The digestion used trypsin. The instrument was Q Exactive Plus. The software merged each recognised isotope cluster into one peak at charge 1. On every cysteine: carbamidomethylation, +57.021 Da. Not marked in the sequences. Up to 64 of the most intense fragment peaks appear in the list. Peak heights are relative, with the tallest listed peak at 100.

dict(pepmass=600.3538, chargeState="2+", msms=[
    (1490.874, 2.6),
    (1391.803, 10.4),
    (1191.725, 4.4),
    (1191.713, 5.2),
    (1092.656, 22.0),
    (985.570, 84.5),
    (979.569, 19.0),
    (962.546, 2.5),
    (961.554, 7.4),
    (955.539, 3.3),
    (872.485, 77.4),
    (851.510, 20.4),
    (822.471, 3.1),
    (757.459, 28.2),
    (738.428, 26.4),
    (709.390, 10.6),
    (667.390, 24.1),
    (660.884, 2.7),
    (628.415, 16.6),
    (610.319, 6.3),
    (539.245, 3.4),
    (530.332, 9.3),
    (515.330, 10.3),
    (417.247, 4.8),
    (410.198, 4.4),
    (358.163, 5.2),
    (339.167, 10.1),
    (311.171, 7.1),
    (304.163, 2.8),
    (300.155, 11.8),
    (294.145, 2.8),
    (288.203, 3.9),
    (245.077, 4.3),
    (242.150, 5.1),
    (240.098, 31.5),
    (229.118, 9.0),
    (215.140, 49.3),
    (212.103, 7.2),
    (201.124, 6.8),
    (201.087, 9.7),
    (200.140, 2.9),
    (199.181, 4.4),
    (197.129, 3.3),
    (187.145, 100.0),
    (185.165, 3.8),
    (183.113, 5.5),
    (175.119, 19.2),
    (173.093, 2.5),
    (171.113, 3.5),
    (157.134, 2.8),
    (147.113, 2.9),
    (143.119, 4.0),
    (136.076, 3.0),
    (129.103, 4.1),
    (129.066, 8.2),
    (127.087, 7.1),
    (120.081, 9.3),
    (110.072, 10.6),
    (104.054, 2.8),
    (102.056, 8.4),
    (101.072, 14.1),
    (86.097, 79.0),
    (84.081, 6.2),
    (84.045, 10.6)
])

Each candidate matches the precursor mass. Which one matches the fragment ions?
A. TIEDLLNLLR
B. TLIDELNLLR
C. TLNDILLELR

Option B. Match counts for b and y ions: 6 for A, 8 for B and 6 for C.

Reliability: very high, 99%
Identified fragments:
m/z 175.119: y1+ +R
m/z 288.203: y2+ +L
m/z 515.330: y4+ +NL
m/z 628.415: y5+ +L
m/z 757.459: y6+ +E
m/z 872.485: y7+ +D
m/z 985.570: y8+ +I
m/z 215.140: b2+ +TL
m/z 197.129: b2-H2O+
m/z 187.145: a2+
m/z 201.124: ID-CO internal
m/z 229.118: ID internal
m/z 245.077: DE internal
m/z 358.163: IDE internal
m/z 84.045: immonium E-H2O
m/z 86.097: immonium L/I
m/z 102.056: immonium E